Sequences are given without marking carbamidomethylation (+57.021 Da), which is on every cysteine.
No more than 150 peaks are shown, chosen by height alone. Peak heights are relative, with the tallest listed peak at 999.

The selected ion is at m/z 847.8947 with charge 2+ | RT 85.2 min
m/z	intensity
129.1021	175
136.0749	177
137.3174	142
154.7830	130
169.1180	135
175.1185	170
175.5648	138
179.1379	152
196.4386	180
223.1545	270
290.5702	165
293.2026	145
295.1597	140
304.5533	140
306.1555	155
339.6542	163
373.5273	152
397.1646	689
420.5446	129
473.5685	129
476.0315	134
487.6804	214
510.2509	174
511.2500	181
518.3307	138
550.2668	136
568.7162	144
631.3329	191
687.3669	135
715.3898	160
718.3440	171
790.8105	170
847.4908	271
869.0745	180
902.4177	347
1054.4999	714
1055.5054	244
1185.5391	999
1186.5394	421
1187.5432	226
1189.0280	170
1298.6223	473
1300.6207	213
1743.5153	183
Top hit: VCHLMGMNVTEFTR (confidence 0.90)
Modified residues: only the fixed ones; Elemental formula: C71H115N21O21S3; Monoisotopic mass: 1693.7739 Da; Mass error: +0.6 ppm; Protein's organism: Sparus aurata; Neutral mass: 1693.775 Da; Residues whose order the peaks leave open: V1-C2, G6-T13
Fragment annotation:
y1: 175.12
y9: 1054.50
y10: 1185.54
y11: 1298.62
y12(2+): 718.34
b3: 397.16
b4: 510.25
y9 M+1: 1055.51
y10 M+1: 1186.54
y10 M+2: 1187.54

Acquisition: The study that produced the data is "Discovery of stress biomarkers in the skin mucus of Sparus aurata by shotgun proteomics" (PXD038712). The sample derives from Sparus aurata. Gilthead seabream were exposed to mild and more intense levels of different stressors (overcrowding, repeated net-handling, hypoxia) in triplicate tanks, with four fish per tank sampled. Skin mucus proteomes were profiled by shotgun proteomics to find minimally invasive stress biomarkers and stress-related pathway changes. The sample: material: skin mucus; treatment: hypoxia. Digested with trypsin. Source instrument: Q Exactive.